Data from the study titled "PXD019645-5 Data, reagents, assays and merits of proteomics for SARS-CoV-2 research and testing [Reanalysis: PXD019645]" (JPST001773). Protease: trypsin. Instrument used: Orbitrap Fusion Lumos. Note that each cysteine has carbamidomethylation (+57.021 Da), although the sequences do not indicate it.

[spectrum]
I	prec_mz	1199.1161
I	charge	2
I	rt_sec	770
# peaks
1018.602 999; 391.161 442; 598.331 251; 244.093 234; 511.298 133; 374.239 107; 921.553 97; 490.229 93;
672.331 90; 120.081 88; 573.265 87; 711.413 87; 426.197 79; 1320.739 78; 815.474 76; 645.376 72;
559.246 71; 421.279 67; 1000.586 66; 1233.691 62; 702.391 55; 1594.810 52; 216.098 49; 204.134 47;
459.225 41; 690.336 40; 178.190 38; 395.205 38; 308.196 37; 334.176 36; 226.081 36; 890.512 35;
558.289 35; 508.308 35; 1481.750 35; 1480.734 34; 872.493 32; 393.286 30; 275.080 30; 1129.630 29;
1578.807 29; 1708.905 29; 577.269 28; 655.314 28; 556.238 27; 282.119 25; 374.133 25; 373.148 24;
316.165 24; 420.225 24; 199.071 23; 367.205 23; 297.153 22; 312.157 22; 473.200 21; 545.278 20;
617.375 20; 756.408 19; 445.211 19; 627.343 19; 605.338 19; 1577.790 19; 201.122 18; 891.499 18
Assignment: NEFVSLINCSSQPPLISHGIGK (very strong, 99%)
Formula: C105H169N29O33S
Theoretical neutral mass: 2396.2158 Da
Precursor error: +0.8 ppm
Explained intensity: 74%
Residues whose order the peaks leave open: N1-E2, S5-I7, N8-S10, S11-Q12, P14-L15, G19-I20, G21-K22
Peak assignments:
- 1018.602: y10
- 391.161: b3
- 598.331: y6
- 244.093: b2
- 511.298: y5
- 374.239: y4
- 921.553: y9
- 490.229: b4
- 672.331: b6-H2O
- 120.081: imm. F
- 711.413: y7
- 559.246: b5-H2O
- 421.279: int PPLI
- 1000.586: y10-H2O
- 1233.691: y12
- 1594.810: y15
- 216.098: a2
- 204.134: y2
- 395.205: int ISHG
- 308.196: int PPL
- 334.176: int FVS
- 226.081: b2-H2O
- 275.080: int NC
- 1129.630: y11-NH3
- 282.119: int SHG
- 374.133: b3-NH3
- 373.148: b3-H2O
- 316.165: int FVS-H2O
- 473.200: b4-NH3
- 605.338: int PLISHG
- 201.122: int SL